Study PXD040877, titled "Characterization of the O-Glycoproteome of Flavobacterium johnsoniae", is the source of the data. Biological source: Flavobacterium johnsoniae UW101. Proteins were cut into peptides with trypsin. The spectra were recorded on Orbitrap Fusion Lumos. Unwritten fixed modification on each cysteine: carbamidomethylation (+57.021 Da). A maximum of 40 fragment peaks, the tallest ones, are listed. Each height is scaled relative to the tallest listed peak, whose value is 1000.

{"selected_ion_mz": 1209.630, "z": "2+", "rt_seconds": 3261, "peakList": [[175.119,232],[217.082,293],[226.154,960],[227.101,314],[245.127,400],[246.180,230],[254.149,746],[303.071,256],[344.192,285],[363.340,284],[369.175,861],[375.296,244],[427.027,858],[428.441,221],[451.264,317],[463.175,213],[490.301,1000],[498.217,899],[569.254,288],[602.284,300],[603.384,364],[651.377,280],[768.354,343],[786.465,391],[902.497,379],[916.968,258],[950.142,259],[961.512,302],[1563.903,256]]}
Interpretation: [+26.0157]-NIDEAQASPLAQQLFYLPFVK - 40%
Measured neutral mass: 2417.245 Da
Fragment matches: 246.180 (y2); 490.301 (y4); 603.384 (y5); 254.149 (b2); 369.175 (b3); 498.217 (b4); 569.254 (b5); 768.354 (b7); 226.154 (a2); 245.127 (int(PF)); 651.377 (int(PLAQQL))